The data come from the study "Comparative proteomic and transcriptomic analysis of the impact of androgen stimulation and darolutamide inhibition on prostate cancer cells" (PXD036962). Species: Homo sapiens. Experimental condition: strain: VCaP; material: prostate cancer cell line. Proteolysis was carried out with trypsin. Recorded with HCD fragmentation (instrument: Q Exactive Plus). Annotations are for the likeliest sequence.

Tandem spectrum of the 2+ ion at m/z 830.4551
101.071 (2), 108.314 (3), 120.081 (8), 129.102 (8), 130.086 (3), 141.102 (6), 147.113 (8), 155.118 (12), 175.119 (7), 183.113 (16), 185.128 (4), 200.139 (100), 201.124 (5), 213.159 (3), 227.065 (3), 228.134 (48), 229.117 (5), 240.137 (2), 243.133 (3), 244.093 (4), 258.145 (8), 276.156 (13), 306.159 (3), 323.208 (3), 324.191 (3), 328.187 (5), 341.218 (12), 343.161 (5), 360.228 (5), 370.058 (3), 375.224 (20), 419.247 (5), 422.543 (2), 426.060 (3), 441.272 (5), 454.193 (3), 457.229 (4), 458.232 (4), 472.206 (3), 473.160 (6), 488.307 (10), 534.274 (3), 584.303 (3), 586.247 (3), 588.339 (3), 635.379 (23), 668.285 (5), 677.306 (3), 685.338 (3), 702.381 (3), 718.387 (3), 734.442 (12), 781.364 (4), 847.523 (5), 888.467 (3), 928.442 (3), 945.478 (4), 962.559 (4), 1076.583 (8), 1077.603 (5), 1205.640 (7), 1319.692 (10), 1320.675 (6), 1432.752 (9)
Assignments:
y1 +K	147.113
y2 +E	276.156
y3 +V	375.224
y4 +I	488.307
y5 +F	635.379
y6 +V	734.442
y7 +I	847.523
y8 +D	962.559
y10 +EN	1205.640
y11 +N	1319.692
y12 +L	1432.752
b2 +NI	228.134
b3 +L	341.218
b5 +NE	584.303
y1-H2O	129.102
y1-NH3	130.086
y2-H2O	258.145
b3-H2O	323.208
b3-NH3	324.191
a2	200.139
internal DI-CO	201.124
internal IV	213.159
internal DI	229.117
internal NE	244.093
internal DIV	328.187
internal NDI	343.161
internal IVF	360.228
internal ENDI	472.206
internal NEND	473.160
Imm-F	120.081
Possible identities:
1. NILNENDIVFIVEK (0.99)
Explained intensity: 70%
Backbone bonds with an ion: 12 of 13
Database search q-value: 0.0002
Neutral mass: 1658.896 Da